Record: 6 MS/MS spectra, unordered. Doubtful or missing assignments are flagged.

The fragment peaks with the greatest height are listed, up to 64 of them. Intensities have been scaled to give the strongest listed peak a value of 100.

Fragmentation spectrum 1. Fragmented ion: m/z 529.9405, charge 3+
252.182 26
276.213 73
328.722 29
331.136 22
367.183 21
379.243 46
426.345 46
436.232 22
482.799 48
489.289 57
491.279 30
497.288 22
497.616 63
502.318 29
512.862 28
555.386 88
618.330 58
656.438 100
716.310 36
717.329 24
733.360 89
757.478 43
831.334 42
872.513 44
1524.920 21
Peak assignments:
- 656.438: y5
- 733.360: b7-H3PO4
- 555.386: y4
- 276.213: b2
- 618.330: b6-H3PO4
- 489.289: b5-H3PO4
- 379.243: y6++
- 426.345: y3
- 872.513: y7
- 757.478: y6
- 831.334: b7
- 716.310: b6
- 328.722: y5++
- 497.288: precursor-H3PO4+++
- 367.183: b7-H3PO4++
Interpretation: R[+6.0201]LS[+79.9663]SGEDTTELR[+6.0201]K[+4.0251] - 0.55; alternatively R[+6.0201]LSS[+79.9663]GEDTTELR[+6.0201]K[+4.0251] - 0.45
The peaks do not settle the modification site.

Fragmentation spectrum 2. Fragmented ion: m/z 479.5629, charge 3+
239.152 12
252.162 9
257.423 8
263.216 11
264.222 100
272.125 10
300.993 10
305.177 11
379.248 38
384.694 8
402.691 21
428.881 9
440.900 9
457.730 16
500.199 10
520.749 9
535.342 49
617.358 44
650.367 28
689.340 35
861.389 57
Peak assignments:
- 264.222: y2
- 861.389: b9-H3PO4
- 535.342: y5
- 379.248: y3
- 689.340: b7-H3PO4
- 650.367: y6
- 402.691: b8-H3PO4++
- 305.177: b3
- 272.125: int(DGV)
Interpretation: GK[+4.0251]DSLS[+79.9663]DDGVDLK[+4.0251] - 0.60; alternatively GK[+4.0251]DS[+79.9663]LSDDGVDLK[+4.0251] - 0.40
The peaks do not settle the modification site.

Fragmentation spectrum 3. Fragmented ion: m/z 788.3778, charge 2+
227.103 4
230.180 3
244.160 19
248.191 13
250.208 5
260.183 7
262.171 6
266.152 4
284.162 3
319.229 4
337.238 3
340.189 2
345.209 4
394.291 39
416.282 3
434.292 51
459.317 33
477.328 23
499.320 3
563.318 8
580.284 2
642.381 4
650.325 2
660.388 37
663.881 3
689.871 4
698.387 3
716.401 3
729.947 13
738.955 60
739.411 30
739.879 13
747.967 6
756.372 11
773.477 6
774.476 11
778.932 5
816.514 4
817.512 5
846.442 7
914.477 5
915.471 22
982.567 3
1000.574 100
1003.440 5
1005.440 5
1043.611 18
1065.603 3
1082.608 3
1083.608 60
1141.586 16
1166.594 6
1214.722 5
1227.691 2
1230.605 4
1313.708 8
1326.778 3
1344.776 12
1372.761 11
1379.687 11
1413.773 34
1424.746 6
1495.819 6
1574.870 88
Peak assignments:
- 915.471: b9-H3PO4
- 248.191: y2
- 563.318: y5
- 846.442: b8
- 260.183: b2
- 319.229: y3
- 1230.605: b12-H3PO4
- 499.320: y5-CH4SO
- 230.180: y2-H2O
- 580.284: b11-H3PO4++
Interpretation: R[+6.0201]PSALEADS[+79.9663]PM[+15.9949]APK[+4.0251] - 0.80

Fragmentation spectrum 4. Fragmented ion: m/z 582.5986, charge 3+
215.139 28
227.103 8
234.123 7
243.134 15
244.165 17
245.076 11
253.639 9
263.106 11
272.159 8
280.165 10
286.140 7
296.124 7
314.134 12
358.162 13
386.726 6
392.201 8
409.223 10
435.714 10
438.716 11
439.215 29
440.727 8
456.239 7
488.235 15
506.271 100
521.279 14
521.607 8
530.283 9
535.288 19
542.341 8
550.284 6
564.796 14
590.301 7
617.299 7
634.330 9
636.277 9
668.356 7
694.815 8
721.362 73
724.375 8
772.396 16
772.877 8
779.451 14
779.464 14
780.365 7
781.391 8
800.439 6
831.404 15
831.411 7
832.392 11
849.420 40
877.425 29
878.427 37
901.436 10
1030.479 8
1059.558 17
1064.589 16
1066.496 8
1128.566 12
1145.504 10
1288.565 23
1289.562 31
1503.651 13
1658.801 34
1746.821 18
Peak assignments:
- 1289.562: y12
- 439.215: b4-H2O
- 215.139: a2
- 772.396: y7
- 243.134: b2
- 1503.651: y14
- 358.162: b3
- 901.436: y8
- 1145.504: y10
- 636.277: y12-H2O++
- 542.341: y5
- 694.815: y13++
- 1030.479: y9
Interpretation: IEDVGSDEEDDSGK[+4.0251]DK[+4.0251] - 0.99
Modifications: a SILAC label on K14 and a SILAC label on K16
Backbone bonds with an ion: 8 of 15
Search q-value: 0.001

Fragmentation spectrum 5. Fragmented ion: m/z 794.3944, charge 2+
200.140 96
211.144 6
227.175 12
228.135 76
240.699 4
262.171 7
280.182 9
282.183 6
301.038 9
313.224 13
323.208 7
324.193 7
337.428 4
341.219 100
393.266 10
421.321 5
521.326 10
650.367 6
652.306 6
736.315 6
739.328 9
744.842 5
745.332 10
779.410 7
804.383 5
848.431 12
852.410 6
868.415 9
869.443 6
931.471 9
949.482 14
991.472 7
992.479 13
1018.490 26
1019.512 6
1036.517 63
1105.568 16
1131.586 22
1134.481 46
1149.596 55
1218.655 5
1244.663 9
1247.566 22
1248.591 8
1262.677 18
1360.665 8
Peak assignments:
- 341.219: b3
- 200.140: a2
- 228.135: b2
- 1036.517: y9-H3PO4
- 1149.596: y10-H3PO4
- 1134.481: y9
- 1247.566: y10
- 1262.677: y11-H3PO4
- 949.482: y8-H3PO4
- 313.224: a3
- 227.175: int(LL)
- 848.431: y7-H3PO4
- 393.266: y3
- 521.326: y4
- 280.182: y2
- 1360.665: y11
- 323.208: b3-H2O
- 779.410: y6
- 324.193: b3-NH3
- 262.171: y2-H2O
- 650.367: y5
Interpretation: NLLLSTS[+79.9663]EEQIEK[+4.0251] - 0.85; alternatively NLLLST[+79.9663]SEEQIEK[+4.0251] - 0.10
The peaks do not settle the modification site.
Modifications: phosphorylation on S7 and a SILAC label on K13
Backbone bonds with an ion: 8 of 12

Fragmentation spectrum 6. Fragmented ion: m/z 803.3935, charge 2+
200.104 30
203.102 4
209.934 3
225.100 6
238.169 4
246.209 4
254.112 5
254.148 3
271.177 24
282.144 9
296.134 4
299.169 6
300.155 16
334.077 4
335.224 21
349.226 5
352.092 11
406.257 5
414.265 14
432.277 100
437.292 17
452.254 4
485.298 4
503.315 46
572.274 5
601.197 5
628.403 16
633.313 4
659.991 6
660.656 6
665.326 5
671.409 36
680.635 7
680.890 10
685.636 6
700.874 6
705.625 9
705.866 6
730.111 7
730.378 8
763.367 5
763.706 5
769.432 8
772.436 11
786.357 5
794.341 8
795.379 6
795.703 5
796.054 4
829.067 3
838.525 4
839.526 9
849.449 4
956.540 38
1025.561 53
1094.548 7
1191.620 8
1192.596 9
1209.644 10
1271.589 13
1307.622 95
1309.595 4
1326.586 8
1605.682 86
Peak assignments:
- 1307.622: y13
- 1025.561: y11-H3PO4
- 503.315: y5
- 956.540: y10
- 671.409: y7
- 200.104: b3
- 271.177: a4
- 352.092: int(PSS[+79.9663])
- 772.436: y8
- 1209.644: y13-H3PO4
- 282.144: int(PPS)
- 299.169: b4
- 406.257: y4
- 485.298: y5-H2O
Interpretation: AGAVPSS[+79.9663]PSTPAPPSAK[+4.0251] - 0.65

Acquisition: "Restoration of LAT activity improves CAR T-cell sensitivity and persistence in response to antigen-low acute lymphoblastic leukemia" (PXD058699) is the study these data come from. Organism(s): Homo sapiens. The study asks why CD22BBz CAR T-cells respond poorly to antigen-low leukemia, using SILAC phosphoproteomics. CD22BBz CAR Jurkat cells were co-incubated for 15 minutes with NALM6 cells expressing wild-type or low CD22. Heavy and light CAR-Jurkat cells were mixed per replicate, with label-flip in two of four replicates. The digest was prepared with trypsin. Instrument: Q Exactive HF-X. Note that fragments of known charge are reported as if singly charged.